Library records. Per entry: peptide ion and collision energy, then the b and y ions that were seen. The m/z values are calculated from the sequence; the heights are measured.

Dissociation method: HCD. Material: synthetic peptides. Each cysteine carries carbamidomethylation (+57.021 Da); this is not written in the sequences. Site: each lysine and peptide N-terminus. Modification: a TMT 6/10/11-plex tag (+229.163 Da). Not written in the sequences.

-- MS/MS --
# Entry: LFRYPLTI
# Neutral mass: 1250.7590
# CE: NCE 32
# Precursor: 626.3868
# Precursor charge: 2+
#ProductMz, I(rel), ion
132.10, 14, y1
233.15, 81, y2
343.25, 52, b1
405.25, 34, b4^2+
443.29, 24, y4
453.77, 20, b5^2+
490.32, 11, b2
510.32, 58, b6^2+
560.84, 100, b7^2+
606.35, 11, y5
646.42, 16, b3
762.45, 8, y6
809.49, 6, b4
909.52, 43, y7
1019.62, 16, b6

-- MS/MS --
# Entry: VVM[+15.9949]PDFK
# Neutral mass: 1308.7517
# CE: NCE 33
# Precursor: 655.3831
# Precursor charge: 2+
#ProductMz, I(rel), ion
329.24, 80, b1
368.22, 3, y4^2+
376.28, 18, y1
428.31, 58, b2
523.34, 100, y2
575.34, 28, b3
638.37, 4, y3
735.42, 69, y4
787.42, 17, b5
882.46, 10, y5
934.49, 2, b6
981.53, 13, y6

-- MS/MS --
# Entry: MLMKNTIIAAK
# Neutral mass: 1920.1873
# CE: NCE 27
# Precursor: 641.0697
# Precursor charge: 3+
#ProductMz, I(rel), ion
361.21, 12, b1
376.28, 12, y1
447.31, 21, y2
474.29, 5, b2
481.80, 11, b4^2+
518.35, 41, y3
538.82, 11, b5^2+
589.35, 43, b6^2+
605.34, 5, b3
631.43, 64, y4
645.89, 100, b7^2+
658.94, 11, y8^2+
702.43, 54, b8^2+
724.46, 9, y9^2+
737.95, 32, b9^2+
744.52, 12, y5
773.47, 15, b10^2+
781.00, 15, y10^2+
845.57, 3, y6

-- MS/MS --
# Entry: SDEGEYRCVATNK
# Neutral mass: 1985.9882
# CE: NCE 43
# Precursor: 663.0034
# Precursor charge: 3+
#ProductMz, I(rel), ion
296.19, 1, y3^2+
317.20, 27, b1
376.28, 56, y1
432.23, 100, b2
490.32, 46, y2
533.75, 20, b7^2+
539.31, 3, y7^2+
561.27, 36, b3
591.37, 45, y3
613.77, 6, b8^2+
618.29, 32, b4
620.84, 40, y8^2+
662.40, 55, y4
698.82, 4, b10^2+
713.87, 12, y10^2+
747.34, 88, b5
749.35, 5, b11^2+
761.47, 15, y5
778.39, 21, y11^2+
806.37, 6, b12^2+
835.90, 3, y12^2+
910.40, 15, b6
921.50, 16, y6
1066.50, 3, b7

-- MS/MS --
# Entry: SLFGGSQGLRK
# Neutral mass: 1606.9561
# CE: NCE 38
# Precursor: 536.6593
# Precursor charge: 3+
#ProductMz, I(rel), ion
266.69, 5, y2^2+
317.20, 67, b1
351.74, 10, y4^2+
376.28, 100, y1
415.77, 10, y5^2+
430.29, 71, b2
487.80, 10, y7^2+
516.31, 38, y8^2+
577.35, 48, b3
589.85, 100, y9^2+
616.85, 29, b10^2+
634.38, 38, b4
646.39, 76, y10^2+
691.40, 71, b5
778.43, 38, b6
906.49, 14, b7
963.51, 19, b8
1031.62, 14, y8
1178.68, 10, y9

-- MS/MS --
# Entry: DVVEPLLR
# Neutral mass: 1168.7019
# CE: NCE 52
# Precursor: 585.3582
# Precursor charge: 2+
#ProductMz, I(rel), ion
175.12, 70, y1
288.20, 8, y2
345.20, 100, b1
401.29, 2, y3
444.27, 68, b2
498.34, 22, y4
543.33, 39, b3
672.38, 26, b4
769.43, 2, b5
825.52, 2, y7

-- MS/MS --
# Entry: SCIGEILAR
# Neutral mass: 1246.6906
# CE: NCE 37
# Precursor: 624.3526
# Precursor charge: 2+
#ProductMz, I(rel), ion
175.12, 62, y1
246.16, 7, y2
317.20, 12, b1
359.24, 6, y3
472.32, 24, y4
477.23, 20, b2
590.32, 16, b3
601.37, 3, y5
647.34, 20, b4
658.39, 16, y6
771.47, 12, y7
776.38, 100, b5
889.47, 47, b6
931.50, 14, y8
1002.55, 18, b7
1073.59, 13, b8